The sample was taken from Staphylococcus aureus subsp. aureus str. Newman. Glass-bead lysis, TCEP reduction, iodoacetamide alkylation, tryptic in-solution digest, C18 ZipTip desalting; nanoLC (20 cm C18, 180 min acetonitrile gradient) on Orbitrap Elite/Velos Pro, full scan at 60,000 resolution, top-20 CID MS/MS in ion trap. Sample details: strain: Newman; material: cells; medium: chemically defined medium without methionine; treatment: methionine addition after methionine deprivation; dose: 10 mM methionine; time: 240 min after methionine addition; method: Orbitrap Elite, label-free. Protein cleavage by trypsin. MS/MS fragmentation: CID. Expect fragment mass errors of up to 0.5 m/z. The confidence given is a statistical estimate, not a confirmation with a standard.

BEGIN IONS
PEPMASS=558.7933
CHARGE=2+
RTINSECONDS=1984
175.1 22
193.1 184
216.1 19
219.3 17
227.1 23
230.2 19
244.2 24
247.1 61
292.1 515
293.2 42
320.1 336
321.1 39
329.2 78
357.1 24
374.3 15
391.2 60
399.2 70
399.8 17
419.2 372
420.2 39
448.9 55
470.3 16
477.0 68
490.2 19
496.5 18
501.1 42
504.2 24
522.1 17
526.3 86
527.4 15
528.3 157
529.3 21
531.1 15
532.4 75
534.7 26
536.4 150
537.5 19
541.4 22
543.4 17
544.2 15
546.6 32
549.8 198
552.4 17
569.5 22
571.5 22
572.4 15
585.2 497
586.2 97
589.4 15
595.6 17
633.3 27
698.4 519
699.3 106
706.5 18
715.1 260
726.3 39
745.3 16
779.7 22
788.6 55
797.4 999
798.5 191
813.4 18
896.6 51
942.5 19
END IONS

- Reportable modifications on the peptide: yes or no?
  Yes. To be listed: carbamidomethylation on the N-terminus.

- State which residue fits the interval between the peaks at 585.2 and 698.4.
  The step is 113.2; leucine or isoleucine (L/I) has residue mass 113.1 and matches it.

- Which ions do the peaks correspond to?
    175.1 y1
  528.3 y4
  585.2 y5
  698.4 y6
  797.4 y7
  399.2 y7++
  896.6 y8
  448.9 y8++
  320.1 b2
  419.2 b3
  532.4 b4
  589.4 b5
  726.3 b6
  813.4 b7
  942.5 b8
  193.1 a1
  292.1 a2
  549.8 parent-H2O++
  420.2 b3 isotope
  529.3 y4 isotope
  586.2 y5 isotope
  699.3 y6 isotope
  798.5 y7 isotope

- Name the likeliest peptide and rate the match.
  (cam)-YVVIGHSER
Chance of being right: 85%
Alternative assignments: none of these (15%)

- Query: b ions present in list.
  b2, b3, b4, b5, b6, b7 and b8.